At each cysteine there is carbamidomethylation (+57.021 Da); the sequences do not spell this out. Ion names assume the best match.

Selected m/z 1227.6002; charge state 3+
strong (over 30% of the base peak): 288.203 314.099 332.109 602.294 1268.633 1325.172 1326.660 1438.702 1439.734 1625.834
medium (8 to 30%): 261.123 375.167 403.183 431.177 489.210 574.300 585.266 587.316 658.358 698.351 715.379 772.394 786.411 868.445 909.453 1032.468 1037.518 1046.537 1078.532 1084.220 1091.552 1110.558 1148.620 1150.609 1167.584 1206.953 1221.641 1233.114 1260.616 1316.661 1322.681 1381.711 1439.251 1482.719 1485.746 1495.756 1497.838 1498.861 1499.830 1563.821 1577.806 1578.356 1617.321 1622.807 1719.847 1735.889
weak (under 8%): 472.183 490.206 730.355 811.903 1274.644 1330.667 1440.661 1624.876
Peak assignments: y2 +IR = 288.20, y5 +PSD = 587.32, y6 +A = 658.36, y7 +N = 772.39, y8 +H = 909.45, y9 +Q = 1037.52, y10 +L = 1150.61, y11 +A = 1221.64, y12 +T = 1322.68, y13 +Y = 1485.75, y14 +H = 1622.81, y14^2 = 811.90, y15 +L = 1735.89, y15^2 = 868.45, y20^2 = 1110.56, y21^2 +N = 1167.58, y22^2 +M = 1233.11, y23^2 +A = 1268.63, y24^2 +I = 1325.17, y25^2 +I = 1381.71, y26^2 +N = 1438.70, y27^2 +N = 1495.76, y29^2 +PY = 1625.83, b3 +DTD = 332.11, b4 +V = 431.18, b9 = 1032.47, y24-NH3^2 = 1316.66, y29-NH3^2 = 1617.32, b3-H2O = 314.10, a4 = 403.18, int PY = 261.12, int PYN = 375.17, int PYNN = 489.21, int PYNNI = 602.29, int PYNNII = 715.38, int PYNN M+1 = 490.21
Interpretation: DTDVPYNNIIAMNENAAVLHYTALQHNAPSDIR
Probability correct: 99%
Modifications: none | Mass error: +2.7 ppm | Share of listed intensity explained: 71% | Cleavages seen: 22 of 32 | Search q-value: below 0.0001 | Species: Photorhabdus laumondii | Neutral mass: 3679.779 Da | Order taken from the database: D1-D3, P5-Y6, E14-V18, P29-D31, I32-R33

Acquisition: The biological source of the sample is Photorhabdus laumondii. The protease used was trypsin. The measurements were made on Q Exactive.